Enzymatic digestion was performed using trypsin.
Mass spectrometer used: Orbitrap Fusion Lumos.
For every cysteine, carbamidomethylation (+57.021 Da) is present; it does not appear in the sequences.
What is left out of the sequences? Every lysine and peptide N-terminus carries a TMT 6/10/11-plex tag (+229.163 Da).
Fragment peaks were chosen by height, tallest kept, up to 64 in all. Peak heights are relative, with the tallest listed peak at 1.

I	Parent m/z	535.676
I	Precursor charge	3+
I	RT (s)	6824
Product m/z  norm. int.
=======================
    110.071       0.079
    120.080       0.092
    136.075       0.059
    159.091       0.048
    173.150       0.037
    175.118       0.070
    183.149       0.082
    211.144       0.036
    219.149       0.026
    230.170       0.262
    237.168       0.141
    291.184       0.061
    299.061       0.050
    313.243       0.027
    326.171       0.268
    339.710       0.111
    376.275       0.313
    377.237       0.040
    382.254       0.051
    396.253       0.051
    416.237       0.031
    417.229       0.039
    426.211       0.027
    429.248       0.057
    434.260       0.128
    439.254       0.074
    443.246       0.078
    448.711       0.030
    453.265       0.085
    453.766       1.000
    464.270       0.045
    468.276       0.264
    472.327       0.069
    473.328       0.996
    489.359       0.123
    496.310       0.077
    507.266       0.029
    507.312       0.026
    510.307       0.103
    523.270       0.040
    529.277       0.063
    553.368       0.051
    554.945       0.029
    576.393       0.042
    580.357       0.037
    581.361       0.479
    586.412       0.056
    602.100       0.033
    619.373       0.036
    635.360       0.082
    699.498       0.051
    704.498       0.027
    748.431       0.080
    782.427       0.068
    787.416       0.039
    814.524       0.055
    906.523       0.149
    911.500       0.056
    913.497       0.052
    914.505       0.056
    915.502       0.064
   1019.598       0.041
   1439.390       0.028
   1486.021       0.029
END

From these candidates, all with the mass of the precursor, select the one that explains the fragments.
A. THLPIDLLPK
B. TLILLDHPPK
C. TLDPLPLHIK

It is A, THLPIDLLPK. Matched b and y ions per candidate: 14 for A, 5 for B and 3 for C.

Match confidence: 99%
Assignments: 110.071 H immonium, 183.149 LP-CO internal, 211.144 LP internal, 230.170 intact tag, 237.168 y2++, 291.184 b3++, 326.171 PID internal, 339.710 b4++, 376.275 y1, 396.253 b5++, 439.254 LPID internal, 453.766 b6++, 468.276 b2, 473.328 y2, 510.307 b7++, 553.368 a3, 581.361 b3, 586.412 y3, 699.498 y4, 814.524 y5, 906.523 b6